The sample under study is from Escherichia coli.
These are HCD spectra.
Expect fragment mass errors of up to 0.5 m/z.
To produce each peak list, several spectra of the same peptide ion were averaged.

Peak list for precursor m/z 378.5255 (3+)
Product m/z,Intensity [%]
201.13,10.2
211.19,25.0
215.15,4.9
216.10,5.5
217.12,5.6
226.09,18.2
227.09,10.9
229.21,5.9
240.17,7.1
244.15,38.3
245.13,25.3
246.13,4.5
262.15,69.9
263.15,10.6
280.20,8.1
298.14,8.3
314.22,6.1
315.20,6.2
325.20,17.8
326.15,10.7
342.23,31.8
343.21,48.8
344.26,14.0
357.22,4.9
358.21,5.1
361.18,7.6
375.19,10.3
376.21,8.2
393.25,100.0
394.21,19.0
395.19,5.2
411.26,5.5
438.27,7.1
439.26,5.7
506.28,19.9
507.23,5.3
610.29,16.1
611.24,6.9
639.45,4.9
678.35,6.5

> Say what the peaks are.
| m/z | ion |
|---|---|
| 262.15 | y2 |
| 393.25 | y3 |
| 506.28 | y4 |
| 678.35 | y6 |
| 244.15 | b2 |
| 343.21 | b3 |
| 375.19 | y3-H2O |
| 226.09 | b2-H2O |
| 325.20 | b3-H2O |
| 438.27 | b4-H2O |
| 610.29 | b6-H2O |
| 216.10 | a2 |
| 394.21 | y3 13C |
| 507.23 | y4 13C |
| 611.24 | b6-H2O 13C |

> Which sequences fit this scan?
QDVLGDLMSR
ID confidence: 0.99

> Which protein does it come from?
Trigger factor (tig, P0A850), residues 64 to 73.

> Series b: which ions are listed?
b2 and b3.

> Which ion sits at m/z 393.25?
The annotation at m/z 393.25 is y3, which stands for the last 3 residues (MSR), charge 1+.